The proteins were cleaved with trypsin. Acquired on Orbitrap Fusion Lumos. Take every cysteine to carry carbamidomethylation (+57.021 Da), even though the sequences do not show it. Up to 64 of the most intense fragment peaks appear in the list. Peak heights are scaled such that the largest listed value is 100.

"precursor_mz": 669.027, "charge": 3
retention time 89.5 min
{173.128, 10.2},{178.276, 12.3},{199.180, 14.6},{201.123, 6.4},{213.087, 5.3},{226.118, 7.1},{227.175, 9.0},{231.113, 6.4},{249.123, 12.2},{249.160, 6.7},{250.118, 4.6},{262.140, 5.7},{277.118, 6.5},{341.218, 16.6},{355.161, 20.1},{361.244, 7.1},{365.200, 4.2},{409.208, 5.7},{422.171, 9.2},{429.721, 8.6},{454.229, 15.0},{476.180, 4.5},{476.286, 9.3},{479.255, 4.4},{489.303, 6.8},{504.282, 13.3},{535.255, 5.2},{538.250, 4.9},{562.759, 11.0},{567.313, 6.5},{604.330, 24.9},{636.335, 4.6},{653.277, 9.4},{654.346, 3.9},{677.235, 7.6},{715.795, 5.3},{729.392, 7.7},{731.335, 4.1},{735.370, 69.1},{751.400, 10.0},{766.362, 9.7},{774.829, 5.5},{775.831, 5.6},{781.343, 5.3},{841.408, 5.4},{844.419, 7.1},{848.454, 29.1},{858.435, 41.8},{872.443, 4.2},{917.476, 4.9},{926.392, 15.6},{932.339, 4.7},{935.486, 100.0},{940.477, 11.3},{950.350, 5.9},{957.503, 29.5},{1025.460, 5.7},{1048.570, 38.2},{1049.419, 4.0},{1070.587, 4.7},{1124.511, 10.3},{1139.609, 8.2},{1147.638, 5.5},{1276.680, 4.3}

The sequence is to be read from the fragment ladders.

A neutral mass of 2004.059 Da follows from the precursor at m/z 669.027 with charge 3+.

y ladder from the C-terminus, baseline water + proton = 19.018:
y? 361.244: +342.226 = an unassigned stretch
y? 489.303: +128.059 = Q
y? 604.330: +115.027 = D
y? 735.370: +131.040 = M
y? 848.454: +113.084 = L/I
y? 935.486: +87.032 = S
y? 1048.570: +113.084 = L/I
y? 1147.638: +99.068 = V
y? 1276.680: +129.042 = E
End of the y ladder to MH+: 728.39 = an unassigned stretch

b ladder from the N-terminus, baseline proton = 1.007:
b2 227.175: +226.168 = tentatively L/I + L/I
b3 341.218: +114.043 = N
b4 504.282: +163.064 = Y
b6 729.392: +225.110 = a gap, perhaps P + Q
b7 858.435: +129.043 = E
b8 957.503: +99.068 = V
b9 1070.587: +113.084 = L/I

Together the steps give {226.168}NY{225.110}EVLSLMDQ{342.226}, with each open stretch written as its mass. Any L could be I.

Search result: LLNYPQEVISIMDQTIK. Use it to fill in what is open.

226.168: LL, 226.168 by calculation
225.110: PQ, 225.111 by calculation
342.226: TIK, 342.227 by calculation
The peptide's calculated mass is 2004.060 Da.

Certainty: very high, 99%
Ions assigned: 361.24 -> y_3; 489.30 -> y_4; 604.33 -> y_5; 735.37 -> y_6; 848.45 -> y_7; 935.49 -> y_8; 1048.57 -> y_9; 1147.64 -> y_10; 1276.68 -> y_11; 751.40 -> y_13(2+); 227.18 -> b_2; 341.22 -> b_3; 504.28 -> b_4; 729.39 -> b_6; 858.44 -> b_7; 957.50 -> b_8; 1070.59 -> b_9; 917.48 -> y_8-18; 841.41 -> b_7-17; 940.48 -> b_8-17; 1139.61 -> b_10-18; 199.18 -> a_2; 476.29 -> a_4; 173.13 -> internal IS-28; 201.12 -> internal IS; 226.12 -> internal PQ; 355.16 -> internal PQE; 454.23 -> internal PQEV; 476.18 -> internal MDQT; 567.31 -> internal PQEVI; 654.35 -> internal PQEVIS